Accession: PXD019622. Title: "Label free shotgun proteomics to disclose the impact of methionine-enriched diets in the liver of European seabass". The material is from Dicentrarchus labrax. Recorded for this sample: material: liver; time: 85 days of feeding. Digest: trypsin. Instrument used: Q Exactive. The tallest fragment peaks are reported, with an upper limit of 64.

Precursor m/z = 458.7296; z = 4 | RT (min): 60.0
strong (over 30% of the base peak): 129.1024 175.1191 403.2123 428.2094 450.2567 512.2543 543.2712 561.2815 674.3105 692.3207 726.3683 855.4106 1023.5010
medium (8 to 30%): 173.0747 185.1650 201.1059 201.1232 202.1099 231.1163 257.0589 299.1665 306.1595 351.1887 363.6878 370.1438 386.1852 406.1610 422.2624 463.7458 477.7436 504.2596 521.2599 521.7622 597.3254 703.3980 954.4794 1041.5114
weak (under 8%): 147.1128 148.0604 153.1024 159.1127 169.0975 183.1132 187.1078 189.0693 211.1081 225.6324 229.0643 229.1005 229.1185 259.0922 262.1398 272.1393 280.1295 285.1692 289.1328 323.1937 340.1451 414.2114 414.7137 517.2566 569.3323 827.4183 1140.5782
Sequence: RGHVFEEVSVMGTPMR
Confidence: very high
Mods: none | Theoretical neutral mass: 1830.8869 Da | Error: +1.3 ppm | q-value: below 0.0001 | Organism: Dicentrarchus labrax | Order not fixed by the main ion series: R1-H3
Peak labels:
159.1127  internal-VS-CO
169.0975  internal-VS-H2O
175.1191  y1
187.1078  internal-VS
189.0693  internal-MG
201.1059  internal-PM-CO
201.1232  internal-EV-CO
202.1099  y3(2+)
211.1081  internal-EV-H2O
225.6324  b4(2+)
229.1005  internal-PM
229.1185  internal-EV
231.1163  internal-VM
259.0922  internal-EE
272.1393  y5-H2O(2+)
289.1328  y2-NH3
299.1665  b5(2+)
306.1595  y2
323.1937  a3
351.1887  b3
363.6878  b6(2+)
386.1852  y3-NH3
403.2123  y3
406.1610  internal-FEE
422.2624  a4
428.2094  b7(2+)
450.2567  b4
477.7436  b8(2+)
504.2596  y4
512.2543  b9-H2O(2+)
521.2599  b9(2+)
521.7622  b9(2+)+i
543.2712  y5-H2O
561.2815  y5
569.3323  a5
597.3254  b5
674.3105  y6-H2O
692.3207  y6
726.3683  b6
827.4183  a7
855.4106  b7
954.4794  b8
1023.5010  b9-H2O
1041.5114  b9
1140.5782  b10